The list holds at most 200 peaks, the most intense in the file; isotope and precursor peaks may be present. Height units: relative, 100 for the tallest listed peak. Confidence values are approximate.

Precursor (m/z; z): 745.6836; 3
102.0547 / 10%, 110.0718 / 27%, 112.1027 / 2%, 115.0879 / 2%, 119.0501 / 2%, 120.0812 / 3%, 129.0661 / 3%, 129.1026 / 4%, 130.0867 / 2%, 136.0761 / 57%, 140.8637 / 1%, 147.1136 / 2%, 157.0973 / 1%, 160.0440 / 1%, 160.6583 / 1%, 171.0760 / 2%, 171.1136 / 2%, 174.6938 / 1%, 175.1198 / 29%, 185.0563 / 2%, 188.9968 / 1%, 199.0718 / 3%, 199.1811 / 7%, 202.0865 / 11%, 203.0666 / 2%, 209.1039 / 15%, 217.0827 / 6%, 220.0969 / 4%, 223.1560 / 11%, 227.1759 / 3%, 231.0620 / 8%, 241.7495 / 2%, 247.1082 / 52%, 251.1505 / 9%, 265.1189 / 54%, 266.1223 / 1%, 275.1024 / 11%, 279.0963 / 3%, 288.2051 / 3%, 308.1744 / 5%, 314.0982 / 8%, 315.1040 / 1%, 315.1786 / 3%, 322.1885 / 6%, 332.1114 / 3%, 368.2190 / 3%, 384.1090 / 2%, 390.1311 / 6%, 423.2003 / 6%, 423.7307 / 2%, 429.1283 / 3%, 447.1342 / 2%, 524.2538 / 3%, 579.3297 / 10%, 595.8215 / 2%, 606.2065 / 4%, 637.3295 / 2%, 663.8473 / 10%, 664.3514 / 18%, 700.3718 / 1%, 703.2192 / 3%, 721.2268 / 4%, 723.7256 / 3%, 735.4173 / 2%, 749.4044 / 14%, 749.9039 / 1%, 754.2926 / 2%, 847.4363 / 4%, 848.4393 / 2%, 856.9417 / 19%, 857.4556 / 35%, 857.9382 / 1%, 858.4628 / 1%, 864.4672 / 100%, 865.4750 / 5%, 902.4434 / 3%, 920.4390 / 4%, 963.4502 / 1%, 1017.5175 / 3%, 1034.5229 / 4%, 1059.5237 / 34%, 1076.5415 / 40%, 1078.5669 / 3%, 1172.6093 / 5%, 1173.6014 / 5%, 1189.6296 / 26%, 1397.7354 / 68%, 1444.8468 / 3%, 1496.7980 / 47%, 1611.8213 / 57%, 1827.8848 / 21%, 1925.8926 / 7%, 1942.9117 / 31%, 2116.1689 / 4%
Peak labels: 175.1198: y1, 288.2051: y2, 579.3297: y4, 735.4173: y5, 368.2190: y5^2, 864.4672: y6, 1076.5415: y8, 1189.6296: y9, 663.8473: y10^2, 1397.7354: y11, 1496.7980: y12, 1611.8213: y13, 856.9417: y14^2, 1827.8848: y15, 1942.9117: y16, 847.4363: y6-17, 423.7307: y6-18^2, 1059.5237: y8-17, 1172.6093: y9-17, 1925.8926: y16-17, 963.4502: y16-17^2, 275.1024: b2-18, 390.1311: b3-18, 606.2065: b5-18, 721.2268: b6-18, 102.0547: a1, 265.1189: a2, 171.1136: int VA, 199.0718: int DT-18, 203.0666: int DD-28, 209.1039: int AH, 217.0827: int DT, 223.1560: int HL-28, 231.0620: int DD, 251.1505: int HL, 279.0963: int YD, 322.1885: int AHL, 423.2003: int DVAH, 447.1342: int DDTD, 110.0718: immonium H, 136.0761: immonium Y, 266.1223: a2 iso1, 848.4393: y6-17 iso1, 865.4750: y6 iso1
Match: EYDDTDVAHLPDERYQLR
Conf.: 0.99
Other contenders: nothing close
Mods: none | Molecular formula: C96H143N27O35 | Calculated monoisotopic mass: 2234.0240 Da | Error: +2.2 ppm | Share of listed intensity explained: 76% | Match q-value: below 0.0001 | Protein match: Cytochrome C oxidase subunit II (cfpA, A0A0B7GZM6) | Position in protein: 372-389 | Order taken from the database: E1-Y2, P11-D12, Y15-Q16

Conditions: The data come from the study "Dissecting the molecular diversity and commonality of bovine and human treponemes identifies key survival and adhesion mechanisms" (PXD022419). Recorded for this sample: material: cell pellet. Digested with trypsin. MS/MS acquired on Q Exactive.